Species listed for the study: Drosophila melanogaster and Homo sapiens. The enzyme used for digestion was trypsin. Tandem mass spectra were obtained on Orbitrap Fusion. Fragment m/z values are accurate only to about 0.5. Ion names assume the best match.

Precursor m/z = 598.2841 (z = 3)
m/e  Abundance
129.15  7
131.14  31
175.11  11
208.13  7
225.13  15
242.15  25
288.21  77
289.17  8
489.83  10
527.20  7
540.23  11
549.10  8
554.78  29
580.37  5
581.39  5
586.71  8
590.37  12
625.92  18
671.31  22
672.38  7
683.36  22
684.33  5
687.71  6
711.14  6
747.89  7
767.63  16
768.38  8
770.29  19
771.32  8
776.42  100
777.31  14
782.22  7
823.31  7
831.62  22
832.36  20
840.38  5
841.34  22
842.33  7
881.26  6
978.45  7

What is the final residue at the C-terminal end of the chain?
Residue: arginine (R).

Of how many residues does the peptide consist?
16 residues long.

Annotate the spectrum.
175.11 [y1 +R] | 288.21 [y2 +L] | 540.23 [y4 +HD] | 671.31 [y5 +M] | 770.29 [y6 +V] | 841.34 [y7 +A] | 978.45 [y8 +H] | 489.83 [y8(2+)] | 590.37 [y10(2+) +SN] | 625.92 [y11(2+) +A] | 747.89 [y13(2+) +ED] | 776.42 [y14(2+) +G] | 840.38 [y15(2+) +Q] | 242.15 [b2 +LQ] | 823.31 [y7-H2O] | 225.13 [b2-NH3] | 683.36 [y12(2+) or b7-H2O] | 672.38 [y5+i] | 771.32 [y6+i] | 842.33 [y7+i]

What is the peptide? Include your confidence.
1) LQGEDASNHAVMHDLR, very high, 99%

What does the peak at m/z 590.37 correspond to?
At m/z 590.37 the ion is y10(2+), which denotes the last 10 residues (SNHAVMHDLR), charge 2+.

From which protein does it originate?
Nuclear nucleic acid-binding protein C1D (Rrp47, Q9VXL4, Drosophila melanogaster), residues 84 to 99.

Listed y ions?
y1, y2, y4, y5, y6, y7, y8, y10, y11, y13, y14 and y15.

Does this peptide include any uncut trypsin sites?
No site was missed.